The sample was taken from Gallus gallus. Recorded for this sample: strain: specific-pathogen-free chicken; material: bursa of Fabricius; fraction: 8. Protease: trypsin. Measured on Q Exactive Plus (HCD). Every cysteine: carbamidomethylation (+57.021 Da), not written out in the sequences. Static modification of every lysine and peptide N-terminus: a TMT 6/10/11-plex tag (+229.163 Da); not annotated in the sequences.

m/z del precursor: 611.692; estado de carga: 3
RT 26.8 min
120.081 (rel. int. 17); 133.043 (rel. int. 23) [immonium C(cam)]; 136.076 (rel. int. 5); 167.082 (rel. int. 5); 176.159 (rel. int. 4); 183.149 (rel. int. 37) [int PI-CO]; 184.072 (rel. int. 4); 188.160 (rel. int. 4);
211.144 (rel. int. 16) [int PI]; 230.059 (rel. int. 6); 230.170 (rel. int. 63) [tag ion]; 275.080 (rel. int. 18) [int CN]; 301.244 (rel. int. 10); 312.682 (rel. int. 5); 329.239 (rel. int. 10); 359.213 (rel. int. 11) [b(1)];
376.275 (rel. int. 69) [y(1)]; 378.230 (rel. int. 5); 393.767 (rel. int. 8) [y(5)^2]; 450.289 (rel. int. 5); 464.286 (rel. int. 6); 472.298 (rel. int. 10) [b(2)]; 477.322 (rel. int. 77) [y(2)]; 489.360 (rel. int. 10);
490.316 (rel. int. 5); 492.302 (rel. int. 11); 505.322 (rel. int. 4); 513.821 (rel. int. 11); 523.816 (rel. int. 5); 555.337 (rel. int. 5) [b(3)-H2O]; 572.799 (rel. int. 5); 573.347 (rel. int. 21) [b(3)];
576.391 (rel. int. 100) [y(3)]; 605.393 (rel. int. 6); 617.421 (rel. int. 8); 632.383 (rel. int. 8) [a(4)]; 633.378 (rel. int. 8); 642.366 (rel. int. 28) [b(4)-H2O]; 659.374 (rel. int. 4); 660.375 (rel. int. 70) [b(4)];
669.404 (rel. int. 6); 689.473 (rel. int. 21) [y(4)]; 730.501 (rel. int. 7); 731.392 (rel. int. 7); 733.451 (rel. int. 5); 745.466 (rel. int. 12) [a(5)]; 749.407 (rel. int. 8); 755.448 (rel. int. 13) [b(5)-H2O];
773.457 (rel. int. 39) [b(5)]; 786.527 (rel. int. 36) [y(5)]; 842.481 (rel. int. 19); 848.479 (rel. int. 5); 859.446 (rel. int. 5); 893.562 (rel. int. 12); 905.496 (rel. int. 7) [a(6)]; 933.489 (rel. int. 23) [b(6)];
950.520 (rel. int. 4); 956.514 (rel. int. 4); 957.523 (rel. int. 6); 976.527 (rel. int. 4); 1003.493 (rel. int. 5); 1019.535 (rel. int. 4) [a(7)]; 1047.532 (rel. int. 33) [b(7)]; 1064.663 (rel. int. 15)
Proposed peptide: ELTSICNPIVTK (0.99)
Matched intensity: 73% | Backbone bonds with an ion: 11 of 11 | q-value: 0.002 | Taxon: Gallus gallus | Neutral mass: 1832.054 Da | Order not shown by the fragments: none